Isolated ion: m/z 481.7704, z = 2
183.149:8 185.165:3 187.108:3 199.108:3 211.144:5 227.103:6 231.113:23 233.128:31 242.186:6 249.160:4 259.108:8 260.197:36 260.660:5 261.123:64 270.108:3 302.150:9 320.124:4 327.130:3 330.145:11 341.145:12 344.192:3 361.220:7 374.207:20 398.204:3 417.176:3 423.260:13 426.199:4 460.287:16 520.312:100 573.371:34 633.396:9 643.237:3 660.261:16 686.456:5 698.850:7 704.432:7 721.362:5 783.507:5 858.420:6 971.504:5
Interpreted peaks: int LP-CO at 183.149 | int LP at 211.144 | a2 at 231.113 | int PY-CO at 233.128 | y2-H2O at 242.186 | b2 at 259.108 | y2 at 260.197 | y4^2 at 260.660 | int PY at 261.123 | a3 at 302.150 | b3 at 330.145 | int LPY at 374.207 | y3 at 423.260 | y4 at 520.312 | y5 at 633.396 | y6 at 704.432
Likeliest peptide: (pyro)-EFALPYIK - likely
Precursor neutral mass: 961.526 Da

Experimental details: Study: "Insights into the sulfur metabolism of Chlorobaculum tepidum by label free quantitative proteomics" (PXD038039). The sample was obtained from Chlorobaculum tepidum TLS. For digestion, trypsin was used. Fragmentation was carried out by HCD.